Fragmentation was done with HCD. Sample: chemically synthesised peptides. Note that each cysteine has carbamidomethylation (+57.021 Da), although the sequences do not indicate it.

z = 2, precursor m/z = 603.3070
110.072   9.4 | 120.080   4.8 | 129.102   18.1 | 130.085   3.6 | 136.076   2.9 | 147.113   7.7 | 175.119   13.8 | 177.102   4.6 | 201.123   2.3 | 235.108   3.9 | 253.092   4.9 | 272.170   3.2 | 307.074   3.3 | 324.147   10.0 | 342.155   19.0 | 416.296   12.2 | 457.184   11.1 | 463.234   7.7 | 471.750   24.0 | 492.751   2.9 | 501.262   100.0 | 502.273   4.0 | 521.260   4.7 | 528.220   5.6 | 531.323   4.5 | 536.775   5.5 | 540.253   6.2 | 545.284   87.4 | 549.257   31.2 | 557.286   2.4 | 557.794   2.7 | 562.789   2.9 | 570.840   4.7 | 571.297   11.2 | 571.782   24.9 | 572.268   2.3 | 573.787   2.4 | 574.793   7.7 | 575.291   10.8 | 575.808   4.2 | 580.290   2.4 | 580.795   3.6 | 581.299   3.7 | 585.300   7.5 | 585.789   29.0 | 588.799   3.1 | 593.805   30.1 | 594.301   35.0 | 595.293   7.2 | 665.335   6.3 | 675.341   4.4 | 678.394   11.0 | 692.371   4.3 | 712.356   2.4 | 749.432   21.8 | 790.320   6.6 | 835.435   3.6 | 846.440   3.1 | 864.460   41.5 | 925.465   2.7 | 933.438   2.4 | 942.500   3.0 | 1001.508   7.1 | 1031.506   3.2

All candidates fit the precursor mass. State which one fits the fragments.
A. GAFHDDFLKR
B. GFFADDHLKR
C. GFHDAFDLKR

C, GFHDAFDLKR.

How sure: high
Annotation: 175.119 -> y1, 416.296 -> y3, 531.323 -> y4, 678.394 -> y5, 749.432 -> y6, 864.460 -> y7, 1001.508 -> y8, 501.262 -> y8 2+, 574.793 -> y9 2+, 342.155 -> b3, 457.184 -> b4, 528.220 -> b5, 790.320 -> b7, 1031.506 -> b9, 846.440 -> y7-H2O, 492.751 -> y8-NH3 2+, 324.147 -> b3-H2O, 177.102 -> a2, 594.301 -> precursor-H2O 2+, 253.092 -> internal-HD, 110.072 -> Imm-H, 120.080 -> Imm-F, 575.291 -> y9 2+ M+1